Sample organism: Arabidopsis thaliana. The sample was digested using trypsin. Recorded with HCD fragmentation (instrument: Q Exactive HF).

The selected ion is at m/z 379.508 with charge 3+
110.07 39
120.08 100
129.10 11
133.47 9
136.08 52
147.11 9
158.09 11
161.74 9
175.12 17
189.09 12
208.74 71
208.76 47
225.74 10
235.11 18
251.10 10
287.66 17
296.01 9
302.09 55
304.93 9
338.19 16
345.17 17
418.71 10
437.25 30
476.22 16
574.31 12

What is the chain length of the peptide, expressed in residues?
Peptide length = 9 residues.

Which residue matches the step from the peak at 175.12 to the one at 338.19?
The gap is 163.07, which matches tyrosine (Y), residue mass 163.06.

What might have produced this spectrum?
NADFDHVYR
Probability correct: 99%

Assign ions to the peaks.
110.07 = imm H; 120.08 = imm F; 136.08 = imm Y; 158.09 = a2; 175.12 = y1; 287.66 = y4++; 338.19 = y2; 345.17 = y5++; 418.71 = y6++; 437.25 = y3; 476.22 = y7++; 574.31 = y4

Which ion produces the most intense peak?
mz=120.08; ion=imm F; description=the immonium ion of phenylalanine

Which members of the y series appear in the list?
y1, y2, y3, y4, y5, y6 and y7.